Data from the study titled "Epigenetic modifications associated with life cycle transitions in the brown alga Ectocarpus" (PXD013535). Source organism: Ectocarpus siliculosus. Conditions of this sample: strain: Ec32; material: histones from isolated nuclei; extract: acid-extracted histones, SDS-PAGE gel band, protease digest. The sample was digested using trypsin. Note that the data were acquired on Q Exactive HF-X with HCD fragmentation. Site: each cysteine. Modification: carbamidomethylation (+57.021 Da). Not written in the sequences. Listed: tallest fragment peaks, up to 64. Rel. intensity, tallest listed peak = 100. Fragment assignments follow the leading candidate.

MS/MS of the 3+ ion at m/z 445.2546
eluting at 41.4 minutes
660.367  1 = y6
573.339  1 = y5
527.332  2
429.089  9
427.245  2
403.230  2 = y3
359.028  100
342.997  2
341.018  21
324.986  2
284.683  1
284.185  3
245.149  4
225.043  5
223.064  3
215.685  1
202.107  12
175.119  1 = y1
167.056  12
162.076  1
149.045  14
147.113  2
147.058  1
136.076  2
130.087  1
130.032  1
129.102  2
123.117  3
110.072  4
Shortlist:
* M[Oxidation]KLITASGLVER, highly likely
Chemical formula: C57H104N16O18S
Theoretical neutral mass: 1332.7435 Da
Explained intensity: 3%
Backbone bonds with an ion: 4 of 11
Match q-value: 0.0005
Species: Ectocarpus siliculosus
Stretches of unproven order: M1-A6, G8-L9, V10-E11